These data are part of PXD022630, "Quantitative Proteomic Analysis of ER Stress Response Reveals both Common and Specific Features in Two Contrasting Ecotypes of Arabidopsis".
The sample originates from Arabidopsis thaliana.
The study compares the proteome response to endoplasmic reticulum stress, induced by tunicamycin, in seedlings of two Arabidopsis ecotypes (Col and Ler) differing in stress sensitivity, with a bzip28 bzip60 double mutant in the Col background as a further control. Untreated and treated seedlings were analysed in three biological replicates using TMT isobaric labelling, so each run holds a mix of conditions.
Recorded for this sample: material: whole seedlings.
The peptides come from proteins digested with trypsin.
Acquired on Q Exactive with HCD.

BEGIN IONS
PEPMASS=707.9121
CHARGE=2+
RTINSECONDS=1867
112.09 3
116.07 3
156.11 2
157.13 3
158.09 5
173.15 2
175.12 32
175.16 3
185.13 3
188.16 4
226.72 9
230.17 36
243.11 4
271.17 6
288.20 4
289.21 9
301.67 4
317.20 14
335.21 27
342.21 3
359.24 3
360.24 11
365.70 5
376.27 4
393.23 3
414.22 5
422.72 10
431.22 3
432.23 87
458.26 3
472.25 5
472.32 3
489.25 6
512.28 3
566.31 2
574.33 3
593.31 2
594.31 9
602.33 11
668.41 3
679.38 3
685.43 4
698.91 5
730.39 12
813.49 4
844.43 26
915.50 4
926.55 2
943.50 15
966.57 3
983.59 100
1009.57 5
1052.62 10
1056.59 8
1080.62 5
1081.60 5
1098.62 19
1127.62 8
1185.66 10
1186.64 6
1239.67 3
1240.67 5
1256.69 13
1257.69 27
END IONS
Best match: (tmt)-SN(deam)GIQNVLALR
Conf.: secure
Molecular formula: C58[13C]4H108N17[15N]O19; Precursor error: -3.3 ppm; Share of listed intensity explained: 69%; Bonds covered: 10 of 10; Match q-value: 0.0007; Measured neutral mass: 1413.810 Da; Residues whose order the peaks leave open: none
Annotation:
y(9)	983.59
b(2)	432.23
intact tag	230.17
y(1)	175.12
b(6)	844.43
y(10)	1098.62
b(7)	943.50
b(1)	317.20
b(5)	730.39
b(4)	602.33
a(1)	289.21
b(9)	1127.62
b(8)	1056.59
y(2)-NH3	271.17
b(3)	489.25
y(10)-NH3	1081.60
b(2)-H2O	414.22
y(1)-NH3	158.09
prec-H2O^2	698.91
a(7)	915.50
y(7)	813.49
internal QN	243.11
y(6)	685.43
y(2)	288.20
y(3)	359.24
a(4)	574.33
y(4)	472.32
internal LA-CO	157.13
internal LA	185.13
y(3)-NH3	342.21
y(6)-NH3	668.41
y(9)-NH3	966.57
R-NH3 immonium	112.09